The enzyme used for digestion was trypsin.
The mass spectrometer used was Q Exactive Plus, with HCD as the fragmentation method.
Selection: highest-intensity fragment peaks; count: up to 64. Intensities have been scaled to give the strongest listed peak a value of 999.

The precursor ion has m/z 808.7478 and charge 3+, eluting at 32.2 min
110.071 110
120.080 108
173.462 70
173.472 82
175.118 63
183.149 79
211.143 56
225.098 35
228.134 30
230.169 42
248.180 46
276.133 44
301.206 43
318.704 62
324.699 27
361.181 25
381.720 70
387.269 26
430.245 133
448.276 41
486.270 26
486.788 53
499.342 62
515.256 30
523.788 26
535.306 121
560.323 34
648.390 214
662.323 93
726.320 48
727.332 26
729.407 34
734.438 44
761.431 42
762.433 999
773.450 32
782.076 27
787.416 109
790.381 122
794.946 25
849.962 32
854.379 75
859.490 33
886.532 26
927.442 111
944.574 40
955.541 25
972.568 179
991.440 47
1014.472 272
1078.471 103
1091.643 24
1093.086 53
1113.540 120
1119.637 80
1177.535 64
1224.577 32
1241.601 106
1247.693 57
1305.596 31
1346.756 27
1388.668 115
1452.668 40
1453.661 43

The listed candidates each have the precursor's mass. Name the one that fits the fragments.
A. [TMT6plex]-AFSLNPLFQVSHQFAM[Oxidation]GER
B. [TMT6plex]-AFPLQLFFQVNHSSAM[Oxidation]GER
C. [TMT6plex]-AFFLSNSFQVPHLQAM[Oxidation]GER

The answer is A.

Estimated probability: 99%
Identified fragments: 175.118 -> y1 +R, 361.181 -> y3 +GE, 726.320 -> y6 +FAM[Oxidation], 854.379 -> y7 +Q, 991.440 -> y8 +H, 1078.471 -> y9 +S, 1177.535 -> y10 +V, 1305.596 -> y11 +Q, 1452.668 -> y12 +F, 301.206 -> b1 +[TMT6plex]-A, 448.276 -> b2 +F, 535.306 -> b3 +S, 648.390 -> b4 +L, 762.433 -> b5 +N, 859.490 -> b6 +P, 972.568 -> b7 +L, 1119.637 -> b8 +F, 1247.693 -> b9 +Q, 1346.756 -> b10 +V, 849.962 -> b13++ +SHQ, 515.256 -> y5-CH4SO, 662.323 -> y6-CH4SO, 790.381 -> y7-CH4SO, 927.442 -> y8-CH4SO, 1014.472 -> y9-CH4SO, 1113.540 -> y10-CH4SO, 1241.601 -> y11-CH4SO, 1388.668 -> y12-CH4SO, 955.541 -> b7-NH3, 734.438 -> a5, 944.574 -> a7, 1091.643 -> a8, 787.416 -> prec-CH4SO+++, 183.149 -> PL-CO internal, 211.143 -> PL internal, 225.098 -> SH internal, 228.134 -> LN internal, 276.133 -> FQ internal, 486.270 -> PLFQ internal, 110.071 -> imm(H), 120.080 -> imm(F), 230.169 -> cleaved tag, 1453.661 -> y12 iso1